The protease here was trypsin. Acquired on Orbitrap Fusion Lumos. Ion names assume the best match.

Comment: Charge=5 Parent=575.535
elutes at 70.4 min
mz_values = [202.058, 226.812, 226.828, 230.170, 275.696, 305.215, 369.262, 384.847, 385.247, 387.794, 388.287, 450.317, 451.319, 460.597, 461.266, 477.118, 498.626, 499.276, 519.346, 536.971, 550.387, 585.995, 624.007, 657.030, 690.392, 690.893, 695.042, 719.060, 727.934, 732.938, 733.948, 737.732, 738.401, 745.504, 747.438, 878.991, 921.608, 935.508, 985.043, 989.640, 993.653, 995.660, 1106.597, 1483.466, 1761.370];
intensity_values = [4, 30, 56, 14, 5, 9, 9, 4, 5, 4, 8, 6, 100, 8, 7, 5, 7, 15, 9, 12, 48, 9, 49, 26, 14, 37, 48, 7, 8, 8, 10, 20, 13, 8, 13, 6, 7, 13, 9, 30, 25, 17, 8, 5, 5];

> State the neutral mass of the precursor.
(m/z − 1.00728) × 5 = 2872.639 Da.

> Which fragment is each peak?
- y2++, 275.696
- tag ion, 305.215
- b1++, 369.262
- y1, 451.319
- b8+++, 499.276
- b9+++, 536.971
- y2, 550.387
- b10+++, 585.995
- b11+++, 624.007
- b12+++, 657.030
- b7++, 690.893
- b13+++, 695.042
- b15+++, 737.732
- y11++, 747.438
- b11++, 935.508
- b12++, 985.043

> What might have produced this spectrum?
1. [+304.2071]-K[+304.2071]PGMDRSDLFNVNAGIVK[+304.2071] (98%)

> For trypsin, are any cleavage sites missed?
Uncut after R6; total 1.